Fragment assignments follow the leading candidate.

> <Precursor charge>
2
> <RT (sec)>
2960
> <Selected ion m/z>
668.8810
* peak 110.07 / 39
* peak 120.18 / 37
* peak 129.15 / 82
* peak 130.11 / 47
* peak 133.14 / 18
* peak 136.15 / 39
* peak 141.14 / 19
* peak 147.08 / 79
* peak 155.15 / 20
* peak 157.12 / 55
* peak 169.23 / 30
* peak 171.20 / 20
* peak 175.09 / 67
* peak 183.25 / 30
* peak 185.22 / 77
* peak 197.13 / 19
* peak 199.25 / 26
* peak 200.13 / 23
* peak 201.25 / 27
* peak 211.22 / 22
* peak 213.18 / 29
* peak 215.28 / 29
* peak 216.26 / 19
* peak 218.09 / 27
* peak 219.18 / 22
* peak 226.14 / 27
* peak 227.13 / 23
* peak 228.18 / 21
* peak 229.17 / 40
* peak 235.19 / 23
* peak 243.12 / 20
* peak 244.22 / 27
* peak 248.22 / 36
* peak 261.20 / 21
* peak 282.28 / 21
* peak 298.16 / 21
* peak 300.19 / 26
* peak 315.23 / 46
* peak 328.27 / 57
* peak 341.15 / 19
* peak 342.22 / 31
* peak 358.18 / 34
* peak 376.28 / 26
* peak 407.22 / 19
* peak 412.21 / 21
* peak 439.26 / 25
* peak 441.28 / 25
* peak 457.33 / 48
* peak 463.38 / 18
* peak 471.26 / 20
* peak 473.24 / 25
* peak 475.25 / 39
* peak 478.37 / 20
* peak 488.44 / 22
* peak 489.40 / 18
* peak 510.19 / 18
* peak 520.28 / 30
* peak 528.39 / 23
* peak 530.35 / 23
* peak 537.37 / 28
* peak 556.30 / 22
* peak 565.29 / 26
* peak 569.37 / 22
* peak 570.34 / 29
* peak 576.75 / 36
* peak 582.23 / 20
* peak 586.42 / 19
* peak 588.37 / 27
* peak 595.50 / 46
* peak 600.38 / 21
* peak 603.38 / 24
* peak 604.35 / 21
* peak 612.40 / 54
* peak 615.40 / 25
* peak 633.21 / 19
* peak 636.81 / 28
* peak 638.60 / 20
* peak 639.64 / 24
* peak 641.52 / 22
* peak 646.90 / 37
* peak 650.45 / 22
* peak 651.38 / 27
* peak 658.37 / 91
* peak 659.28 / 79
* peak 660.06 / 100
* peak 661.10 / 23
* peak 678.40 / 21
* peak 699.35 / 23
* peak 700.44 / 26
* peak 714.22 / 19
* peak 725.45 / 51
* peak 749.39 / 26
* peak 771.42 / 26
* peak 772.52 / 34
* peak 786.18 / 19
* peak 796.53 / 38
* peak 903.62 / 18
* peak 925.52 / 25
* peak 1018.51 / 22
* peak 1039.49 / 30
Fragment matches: 147.08: y1 +K; 248.22: y2 +T; 376.28: y3 +Q; 475.25: y4 +V; 588.37: y5 +L; 725.45: y6 +H; 796.53: y7 +A; 925.52: y8 +E; 463.38: y8 2+; 1039.49: y9 +N; 520.28: y9 2+; 185.22: b2 +IA; 298.16: b3 +L; 412.21: b4 +N; 612.40: b6 +EA; 749.39: b7 +H; 129.15: y1-H2O; 157.12: a2; 660.06: precursor-H2O 2+; 110.07: imm H
Assignment: IALNEAHLVQTK
Confidence in the match: 0.99
Mods: none
Theoretical neutral mass: 1335.7510 Da
Intensity explained: 28%
Cleavages seen: 10 of 11
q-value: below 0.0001
Neutral mass: 1335.747 Da

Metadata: The biological material was derived from Salmonella phage SPN3US. Sample details: material: cells; medium: M9CA medium with glucose. Peptides were generated by digestion with trypsin. What were the spectra measured on? Orbitrap Fusion Lumos. Fragments were measured at unit resolution, so match them within 0.5 m/z.